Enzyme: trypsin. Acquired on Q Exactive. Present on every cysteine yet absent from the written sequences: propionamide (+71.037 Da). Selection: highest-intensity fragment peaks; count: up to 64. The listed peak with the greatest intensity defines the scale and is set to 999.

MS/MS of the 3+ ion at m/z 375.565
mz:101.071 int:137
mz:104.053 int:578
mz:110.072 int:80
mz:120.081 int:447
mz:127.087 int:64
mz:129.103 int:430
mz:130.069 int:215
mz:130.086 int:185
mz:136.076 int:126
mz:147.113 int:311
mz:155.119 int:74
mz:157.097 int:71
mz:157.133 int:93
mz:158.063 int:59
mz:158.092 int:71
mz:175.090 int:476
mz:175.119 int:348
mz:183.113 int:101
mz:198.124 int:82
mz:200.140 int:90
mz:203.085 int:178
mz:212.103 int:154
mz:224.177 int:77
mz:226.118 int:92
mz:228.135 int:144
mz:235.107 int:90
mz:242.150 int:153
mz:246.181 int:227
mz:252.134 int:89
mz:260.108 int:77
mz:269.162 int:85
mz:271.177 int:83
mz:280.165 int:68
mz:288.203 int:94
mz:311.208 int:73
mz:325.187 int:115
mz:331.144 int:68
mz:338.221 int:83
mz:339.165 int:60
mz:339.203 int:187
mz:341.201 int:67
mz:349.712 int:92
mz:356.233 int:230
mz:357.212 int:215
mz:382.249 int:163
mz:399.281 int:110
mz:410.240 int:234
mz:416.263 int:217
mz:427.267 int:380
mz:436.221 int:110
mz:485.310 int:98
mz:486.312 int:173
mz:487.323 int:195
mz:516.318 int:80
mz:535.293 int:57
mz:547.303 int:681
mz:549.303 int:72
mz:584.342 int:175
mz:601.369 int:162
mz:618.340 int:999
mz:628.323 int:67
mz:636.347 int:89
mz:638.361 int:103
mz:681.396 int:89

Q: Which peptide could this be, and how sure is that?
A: KLNAPNLQVK [confident]

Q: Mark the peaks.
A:
m/z 129.103: y1-H2O
m/z 427.267: b4
m/z 147.113: y1
m/z 410.240: b4-NH3
m/z 356.233: b3
m/z 246.181: y2
m/z 357.212: y3-NH3
m/z 487.323: y4
m/z 339.203: b3-NH3
m/z 130.086: y1-NH3
m/z 584.342: y5-NH3
m/z 601.369: y5
m/z 101.071: imm Q
m/z 325.187: PNL internal
m/z 638.361: b6
m/z 349.712: y6 2+
m/z 681.396: y6-NH3
m/z 338.221: b3-H2O
m/z 224.177: b2-H2O
m/z 341.201: y6-NH3 2+

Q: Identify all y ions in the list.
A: y1, y2, y4, y5 and y6.

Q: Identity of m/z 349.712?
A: The peak at m/z 349.712 is the ion y6 2+, which here means the last 6 residues (PNLQVK), charge 2+.

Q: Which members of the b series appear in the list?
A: b3, b4 and b6.

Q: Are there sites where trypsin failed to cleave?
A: 1, after K1.